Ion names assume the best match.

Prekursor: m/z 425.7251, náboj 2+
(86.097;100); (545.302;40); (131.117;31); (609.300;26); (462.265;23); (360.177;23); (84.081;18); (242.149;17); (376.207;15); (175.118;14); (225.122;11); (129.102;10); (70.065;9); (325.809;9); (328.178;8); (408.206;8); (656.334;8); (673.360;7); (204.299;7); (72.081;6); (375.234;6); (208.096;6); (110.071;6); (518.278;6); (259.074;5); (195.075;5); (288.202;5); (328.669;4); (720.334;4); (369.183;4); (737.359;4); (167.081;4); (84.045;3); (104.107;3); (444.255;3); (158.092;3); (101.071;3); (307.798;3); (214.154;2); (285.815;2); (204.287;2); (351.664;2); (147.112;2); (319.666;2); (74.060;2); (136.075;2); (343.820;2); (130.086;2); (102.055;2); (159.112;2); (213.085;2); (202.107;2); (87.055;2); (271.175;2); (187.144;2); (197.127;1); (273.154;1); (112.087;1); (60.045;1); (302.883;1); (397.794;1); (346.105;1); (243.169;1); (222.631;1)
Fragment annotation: y1 +R 175.118, y2 +L 288.202, y3 +S 375.234, y4 +S 462.265, y5 +M(ox) 609.300, y6 +Q 737.359, y6++ 369.183, b2 +LQ 242.149, y1-NH3 158.092, y2-NH3 271.175, y4-H2O 444.255, y4-H2O++ 222.631, y5-CH4SO 545.302, y6-CH4SO 673.360, y6-NH3 720.334, y6-H2O++ 360.177, b2-NH3 225.122, a2 214.154, S immonium 60.045, Q-NH3 immonium 84.045, L/I immonium 86.097, Q immonium 101.071, R-NH3 immonium 112.087
Best hit: LQM(ox)SSLR [99%]
Modifications: oxidation on M3; Molecular formula: C34H63N11O12S; Theoretical neutral mass: 849.4378 Da; Matched intensity: 59%; Backbone bonds with an ion: 6 of 6; Observed mass: 849.436 Da; Peptide ends: one end was not made by the enzyme; Order taken from the database: none

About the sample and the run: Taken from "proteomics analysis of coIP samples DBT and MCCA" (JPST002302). The specimen is from Mus musculus. Experimental condition: genotype: wild type; treatment: anti-MCCA antibody pull-down. The peptides come from proteins digested with trypsin. Acquisition details: instrument Q Exactive, fragmentation HCD.